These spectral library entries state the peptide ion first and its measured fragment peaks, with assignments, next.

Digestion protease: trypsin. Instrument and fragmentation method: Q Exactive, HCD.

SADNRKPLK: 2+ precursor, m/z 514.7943
72.082	71	?
74.061	19	?
80.123	10	?
84.081	236	imm. K-NH3
85.824	13	?
85.829	42	?
86.097	23	imm. L/I
96.876	56	?
101.071	18	?
101.108	23	imm. K
102.055	12	?
110.072	47	?
112.088	16	imm. R-NH3
129.066	12	?
129.102	999	y1-H2O
130.086	160	y1-NH3
131.082	149	a2
139.087	12	?
141.103	11	?
147.113	360	y1
155.595	11	?
157.061	17	?
157.109	15	?
157.134	19	?
159.076	178	b2
169.097	16	?
170.081	13	?
173.128	15	?
175.119	77	?
186.088	13	?
204.135	19	?
211.143	18	?
215.025	13	?
222.123	92	?
229.155	18	?
240.134	622	?
244.166	12	?
260.197	21	y2
274.103	24	b3
275.208	46	?
342.145	11	?
357.251	144	y3
369.243	92	?
374.275	20	?
376.686	14	b7-NH3 2+
377.726	24	?
378.248	332	y6 2+
380.697	14	?
385.205	48	b7 2+
386.732	241	?
393.216	15	?
398.233	11	?
409.233	40	?
426.758	12	y7-H2O 2+
427.747	90	?
433.227	12	b8-NH3 2+
435.761	78	y7 2+
441.744	139	b8 2+
450.747	283	?
471.281	54	y8 2+
479.232	14	?
485.229	13	?
486.266	50	?
487.262	15	?
492.250	15	?
497.286	18	?
498.258	59	?
505.261	20	?
505.793	619	p-H2O 2+
506.295	738	p-H2O 2+ isotope
507.214	55	?
537.326	24	?
544.255	17	b5
569.267	21	?
594.346	13	?
604.369	21	?
609.382	49	?
611.366	17	?
626.355	17	?
631.323	16	?
644.353	14	?
672.341	167	b6
675.403	22	?
722.000	13	?
724.409	86	?
754.443	51	?
755.487	13	y6
772.457	795	?
824.355	15	?
843.358	41	?
854.484	57	a8
865.467	16	?
870.515	68	y7
882.478	156	b8
900.488	93	?
Confidence in the match: 0.99